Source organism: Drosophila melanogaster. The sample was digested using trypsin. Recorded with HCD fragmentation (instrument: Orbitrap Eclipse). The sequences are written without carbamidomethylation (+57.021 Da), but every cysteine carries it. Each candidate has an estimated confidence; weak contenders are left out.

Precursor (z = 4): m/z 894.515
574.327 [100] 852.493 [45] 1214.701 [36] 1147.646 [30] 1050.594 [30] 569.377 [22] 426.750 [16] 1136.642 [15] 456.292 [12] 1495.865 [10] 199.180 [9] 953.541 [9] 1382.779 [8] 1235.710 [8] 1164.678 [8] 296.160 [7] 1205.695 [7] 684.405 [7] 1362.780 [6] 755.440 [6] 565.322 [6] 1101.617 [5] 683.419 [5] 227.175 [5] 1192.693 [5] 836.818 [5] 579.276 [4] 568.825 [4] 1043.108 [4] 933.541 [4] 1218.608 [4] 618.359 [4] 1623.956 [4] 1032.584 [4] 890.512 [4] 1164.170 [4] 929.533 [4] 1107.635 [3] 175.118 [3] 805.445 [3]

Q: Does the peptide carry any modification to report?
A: No modifications to list.

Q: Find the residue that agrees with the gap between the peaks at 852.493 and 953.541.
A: The difference is 101.048, which corresponds to threonine (T), residue mass 101.048.

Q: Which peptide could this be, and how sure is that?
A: LLTQARPQLDVFLKYAKVELTPPTPADIPAIR [high, 99%]

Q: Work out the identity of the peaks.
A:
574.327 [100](y11^2) 852.493 [45](y8) 1214.701 [36](b21^2) 1147.646 [30](y11) 1050.594 [30](y10) 569.377 [22](y5) 426.750 [16](y8^2) 1136.642 [15](b10) 456.292 [12](y4) 1495.865 [10](b13) 199.180 [9](a2) 953.541 [9](y9) 1382.779 [8](b12) 1235.710 [8](b11) 1164.678 [8](b20^2 M+1) 296.160 [7](internal TPP) 1205.695 [7](b21-H2O^2) 684.405 [7](y6) 1362.780 [6](?) 755.440 [6](y7) 565.322 [6](y11-H2O^2) 1101.617 [5](?) 683.419 [5](b6) 227.175 [5](b2) 1192.693 [5](?) 836.818 [5](?) 579.276 [4](internal PPTPAD) 568.825 [4](b10^2) 1043.108 [4](b18^2) 933.541 [4](?) 1218.608 [4](?) 618.359 [4](b11^2) 1623.956 [4](b14) 1032.584 [4](y10-H2O) 890.512 [4](b8-H2O) 1164.170 [4](b20^2) 929.533 [4](b16^2) 1107.635 [3](b19^2) 175.118 [3](y1) 805.445 [3](?)